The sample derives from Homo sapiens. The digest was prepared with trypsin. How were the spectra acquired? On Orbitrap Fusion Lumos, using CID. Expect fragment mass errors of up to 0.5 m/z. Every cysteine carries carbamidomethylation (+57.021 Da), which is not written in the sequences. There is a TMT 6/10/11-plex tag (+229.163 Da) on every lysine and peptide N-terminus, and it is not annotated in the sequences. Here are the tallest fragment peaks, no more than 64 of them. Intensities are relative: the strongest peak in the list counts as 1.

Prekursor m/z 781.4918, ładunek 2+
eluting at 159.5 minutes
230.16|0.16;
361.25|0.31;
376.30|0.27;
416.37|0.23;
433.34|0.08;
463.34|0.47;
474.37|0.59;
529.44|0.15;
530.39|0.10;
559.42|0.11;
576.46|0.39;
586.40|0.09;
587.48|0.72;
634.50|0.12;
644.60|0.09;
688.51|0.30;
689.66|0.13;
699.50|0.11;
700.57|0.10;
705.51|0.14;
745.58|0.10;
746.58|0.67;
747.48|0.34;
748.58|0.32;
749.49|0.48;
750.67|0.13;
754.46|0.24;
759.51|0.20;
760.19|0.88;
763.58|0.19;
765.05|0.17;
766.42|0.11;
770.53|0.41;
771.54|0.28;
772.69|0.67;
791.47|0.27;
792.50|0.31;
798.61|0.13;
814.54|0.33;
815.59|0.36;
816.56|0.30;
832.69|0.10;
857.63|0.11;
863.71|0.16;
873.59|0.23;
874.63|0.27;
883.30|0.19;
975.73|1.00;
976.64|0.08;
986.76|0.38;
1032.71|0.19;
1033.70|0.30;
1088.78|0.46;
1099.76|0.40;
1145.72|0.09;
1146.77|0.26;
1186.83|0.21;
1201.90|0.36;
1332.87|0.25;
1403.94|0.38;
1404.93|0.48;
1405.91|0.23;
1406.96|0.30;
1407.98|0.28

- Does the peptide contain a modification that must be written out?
  The answer is no.

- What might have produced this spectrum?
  {"MLITQGLISK": 0.99}

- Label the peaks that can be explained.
  - b1, 361.25
- y1, 376.30
- y2, 463.34
- b2, 474.37
- a3 or y3-17, 559.42
- y3, 576.46
- b3, 587.48
- b4, 688.51
- y5, 746.58
- y5 13C, 747.48
- parent-18^2+, 772.69
- b5-18, 798.61
- y6-17, 857.63
- b6, 873.59
- y6, 874.63
- y7, 975.73
- y7 13C, 976.64
- b7, 986.76
- y8, 1088.78
- b8, 1099.76
- b9, 1186.83
- y9, 1201.90

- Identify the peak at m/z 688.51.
  The ion b4 gives the peak at m/z 688.51; it corresponds to the first 4 residues (MLIT), charge 1+.